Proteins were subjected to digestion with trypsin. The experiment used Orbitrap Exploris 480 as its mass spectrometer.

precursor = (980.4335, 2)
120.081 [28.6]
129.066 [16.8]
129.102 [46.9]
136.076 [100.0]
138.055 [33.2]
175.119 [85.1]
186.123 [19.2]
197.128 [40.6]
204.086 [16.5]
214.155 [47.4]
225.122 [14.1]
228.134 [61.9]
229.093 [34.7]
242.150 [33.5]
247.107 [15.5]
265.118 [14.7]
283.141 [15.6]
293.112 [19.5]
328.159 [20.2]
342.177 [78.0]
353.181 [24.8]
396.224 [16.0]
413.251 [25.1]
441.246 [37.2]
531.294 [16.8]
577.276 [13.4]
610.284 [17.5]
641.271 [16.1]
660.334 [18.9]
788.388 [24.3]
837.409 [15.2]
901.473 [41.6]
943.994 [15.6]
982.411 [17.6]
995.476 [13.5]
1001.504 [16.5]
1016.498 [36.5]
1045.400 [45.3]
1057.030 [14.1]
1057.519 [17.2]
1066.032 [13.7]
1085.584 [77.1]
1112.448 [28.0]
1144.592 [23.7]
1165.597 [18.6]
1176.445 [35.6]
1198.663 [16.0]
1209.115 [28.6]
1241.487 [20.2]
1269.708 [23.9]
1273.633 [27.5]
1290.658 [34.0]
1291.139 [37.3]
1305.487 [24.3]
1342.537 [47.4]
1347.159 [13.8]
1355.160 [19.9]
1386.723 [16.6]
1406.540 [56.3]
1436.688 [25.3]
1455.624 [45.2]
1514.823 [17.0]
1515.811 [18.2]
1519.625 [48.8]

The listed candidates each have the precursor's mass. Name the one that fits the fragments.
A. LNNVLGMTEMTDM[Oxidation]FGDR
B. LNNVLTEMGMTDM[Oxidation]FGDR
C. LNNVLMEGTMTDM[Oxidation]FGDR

B; LNNVLTEMGMTDM[Oxidation]FGDR. b and y ion matches: 7 for A, 10 for B and 7 for C.

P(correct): 95%
Peak annotations: immonium F 120.08, y1+ 175.12, b2+ 228.13, b3+ 342.18, a4+ 413.25, b4+ 441.25, y5-CH4SO+ 577.28, y5+ 641.27, y9+ 1045.40, y10-CH4SO+ 1112.45, y10+ 1176.45, y11-CH4SO+ 1241.49, y11+ 1305.49, y12-CH4SO+ 1342.54, y12+ 1406.54, y13-CH4SO+ 1455.62, y13+ 1519.63